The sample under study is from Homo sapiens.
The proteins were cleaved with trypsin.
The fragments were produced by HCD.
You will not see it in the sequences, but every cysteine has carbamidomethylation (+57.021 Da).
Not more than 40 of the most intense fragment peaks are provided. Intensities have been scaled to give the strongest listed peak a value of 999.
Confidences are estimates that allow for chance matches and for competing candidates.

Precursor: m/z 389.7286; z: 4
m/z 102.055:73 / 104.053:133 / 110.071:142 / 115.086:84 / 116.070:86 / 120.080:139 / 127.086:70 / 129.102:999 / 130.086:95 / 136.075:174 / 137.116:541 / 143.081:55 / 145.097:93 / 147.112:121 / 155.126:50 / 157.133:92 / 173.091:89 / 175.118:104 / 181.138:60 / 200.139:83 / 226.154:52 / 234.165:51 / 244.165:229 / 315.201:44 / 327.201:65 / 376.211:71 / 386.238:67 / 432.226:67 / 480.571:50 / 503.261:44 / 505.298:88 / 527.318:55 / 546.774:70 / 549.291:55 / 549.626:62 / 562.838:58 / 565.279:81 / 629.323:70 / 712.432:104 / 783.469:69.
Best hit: KTAMAAAKAPTKAAPK
Conf.: 99%
PTMs: none | Molecular formula: C68H122N20O19S | Precursor mass error: -4.0 ppm | Bonds covered: 8 of 15 | Organism: Homo sapiens | Order not fixed by the main ion series: K1-M4, A6-K8, P10-K12
Assignments: 129.102 [y1-H2O+]; 244.165 [y2+]; 104.053 [imm M]; 147.112 [y1+]; 712.432 [y7+]; 130.086 [y1-NH3+]; 783.469 [y8+]; 386.238 [y4+]; 432.226 [b4+]; 327.201 [PTK internal]; 562.838 [y12++]; 527.318 [y11++]; 226.154 [y2-H2O+]; 503.261 [b5+]; 315.201 [y3+]